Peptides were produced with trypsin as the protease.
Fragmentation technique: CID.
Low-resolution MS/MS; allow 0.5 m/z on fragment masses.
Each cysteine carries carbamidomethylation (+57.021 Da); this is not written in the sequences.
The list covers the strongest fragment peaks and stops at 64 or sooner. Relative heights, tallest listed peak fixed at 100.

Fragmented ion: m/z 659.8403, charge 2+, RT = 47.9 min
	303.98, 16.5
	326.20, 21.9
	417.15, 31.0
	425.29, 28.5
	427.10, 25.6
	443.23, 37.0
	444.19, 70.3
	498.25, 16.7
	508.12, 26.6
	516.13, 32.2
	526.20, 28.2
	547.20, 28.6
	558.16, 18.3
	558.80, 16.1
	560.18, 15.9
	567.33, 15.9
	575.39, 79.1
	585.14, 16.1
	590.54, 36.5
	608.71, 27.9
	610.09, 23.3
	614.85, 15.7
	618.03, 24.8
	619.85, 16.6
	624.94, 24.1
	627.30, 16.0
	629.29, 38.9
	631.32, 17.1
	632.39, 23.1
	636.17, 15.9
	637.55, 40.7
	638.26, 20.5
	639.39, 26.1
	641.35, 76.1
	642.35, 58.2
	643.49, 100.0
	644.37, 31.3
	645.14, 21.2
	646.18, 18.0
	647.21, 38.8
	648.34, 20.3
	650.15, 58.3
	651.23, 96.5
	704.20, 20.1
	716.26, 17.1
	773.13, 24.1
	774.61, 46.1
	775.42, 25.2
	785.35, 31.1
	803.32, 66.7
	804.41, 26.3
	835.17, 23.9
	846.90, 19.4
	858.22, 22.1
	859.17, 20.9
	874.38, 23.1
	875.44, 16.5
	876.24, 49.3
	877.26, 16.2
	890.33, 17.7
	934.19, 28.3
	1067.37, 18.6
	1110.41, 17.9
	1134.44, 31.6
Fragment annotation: 303.98 y2, 647.21 y6, 803.32 y7, 417.15 b4, 516.13 b5, 558.16 y5-H2O, 498.25 b5-H2O, 648.34 y6 iso1, 804.41 y7 iso1
Suggested sequence: EVSTVRAANSER - 90%
Modifications: none | Molecular formula: C52H91N19O21 | Theoretical neutral mass: 1317.6637 Da | Explained intensity: 14% | Precursor neutral mass: 1317.666 Da | Residues the ladder does not order: E1-T4, A7-S10, E11-R12